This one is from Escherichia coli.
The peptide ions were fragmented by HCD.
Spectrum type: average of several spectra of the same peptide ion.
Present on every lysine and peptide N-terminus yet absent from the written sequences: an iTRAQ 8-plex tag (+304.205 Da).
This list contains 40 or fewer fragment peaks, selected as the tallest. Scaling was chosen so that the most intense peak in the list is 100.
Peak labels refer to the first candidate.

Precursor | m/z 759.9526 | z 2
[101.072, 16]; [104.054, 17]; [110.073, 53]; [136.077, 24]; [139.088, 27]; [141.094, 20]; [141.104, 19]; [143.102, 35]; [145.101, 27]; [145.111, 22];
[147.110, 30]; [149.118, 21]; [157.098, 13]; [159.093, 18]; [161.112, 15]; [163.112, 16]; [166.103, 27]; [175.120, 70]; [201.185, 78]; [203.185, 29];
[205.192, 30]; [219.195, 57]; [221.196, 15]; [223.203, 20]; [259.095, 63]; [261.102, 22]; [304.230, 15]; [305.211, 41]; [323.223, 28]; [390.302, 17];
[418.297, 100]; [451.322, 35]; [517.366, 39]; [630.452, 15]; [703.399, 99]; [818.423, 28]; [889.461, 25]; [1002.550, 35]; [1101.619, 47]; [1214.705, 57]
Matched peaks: 175.120 y1 +R, 703.399 y6, 818.423 y7 +N[Deamidated], 889.461 y8 +A, 1002.550 y9 +L, 1101.619 y10 +V, 418.297 b1 +L, 517.366 b2 +V, 630.452 b3 +L, 390.302 a1, 101.072 imm Q, 104.054 imm M, 305.211 cleaved tag
Possible peptides:
#1 LVLAN[Deamidated]AQMVVR - 99%
PTMs: deamidation on N5
Formula: C60[13C]7H119N18[15N]O18S
Calculated monoisotopic mass: 1517.8906 Da
Intensity explained: 40%
Organism: Escherichia coli
Order taken from the database: A6-V10